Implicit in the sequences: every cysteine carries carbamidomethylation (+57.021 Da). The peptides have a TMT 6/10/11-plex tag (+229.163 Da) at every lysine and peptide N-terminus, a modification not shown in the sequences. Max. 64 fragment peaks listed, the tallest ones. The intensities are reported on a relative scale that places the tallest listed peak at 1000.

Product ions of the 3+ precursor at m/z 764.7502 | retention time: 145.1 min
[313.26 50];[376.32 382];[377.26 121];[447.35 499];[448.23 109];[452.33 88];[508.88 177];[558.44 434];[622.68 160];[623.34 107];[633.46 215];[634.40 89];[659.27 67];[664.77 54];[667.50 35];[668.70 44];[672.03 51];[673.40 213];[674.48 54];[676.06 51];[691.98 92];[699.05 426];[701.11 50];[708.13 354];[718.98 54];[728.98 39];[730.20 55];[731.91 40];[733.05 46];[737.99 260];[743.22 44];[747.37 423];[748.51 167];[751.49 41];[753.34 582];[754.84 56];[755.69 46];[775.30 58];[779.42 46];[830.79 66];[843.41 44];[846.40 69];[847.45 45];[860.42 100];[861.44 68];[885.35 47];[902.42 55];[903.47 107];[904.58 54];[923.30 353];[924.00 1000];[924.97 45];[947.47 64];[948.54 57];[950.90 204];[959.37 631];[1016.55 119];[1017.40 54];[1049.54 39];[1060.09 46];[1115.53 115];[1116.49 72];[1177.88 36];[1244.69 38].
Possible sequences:
1. M(ox)SPDVAGLVETSINWAK | 0.99
PTMs: oxidation on M1 | Theoretical neutral mass: 2291.2237 Da | Precursor mass error: +2.2 ppm | Explained intensity: 56% | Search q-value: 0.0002 | Protein match: Aminoacyl-histidine dipeptidase (PAPYR_5756, A0ABQ8UM35) | Residues: 407-423 | Organism: Paratrimastix pyriformis | Precursor neutral mass: 2291.229 Da
Identified fragments: 959.37 b16^2; 447.35 y2; 558.44 b9^2; 747.37 y4; 376.32 y1; 708.13 b12-H2O^2; 923.30 b15^2; 633.46 y3; 673.40 b11^2; 508.88 b8^2; 748.51 y4 iso1; 622.68 b10^2; 1016.55 b8; 1115.53 b9; 448.23 y2 iso1; 903.47 b7; 860.42 y5; 634.40 y3 iso1; 452.33 b7^2; 1116.49 b9 iso1; 846.40 b6; 861.44 y5 iso1; 947.47 y6; 775.30 b5; 1017.40 b8 iso1; 904.58 b7 iso1; 847.45 b6 iso1; 1244.69 b10

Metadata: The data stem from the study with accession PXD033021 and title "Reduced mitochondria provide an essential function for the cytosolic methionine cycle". The sample was sourced from Paratrimastix pyriformis. Sample conditions: material: cells; tmt channels: differential centrifugation subcellular fractions (LOPIT). Cleavage enzyme: trypsin. Mass spectrometer: Orbitrap Fusion. Fragmentation method: CID. Fragment m/z values are accurate only to about 0.5.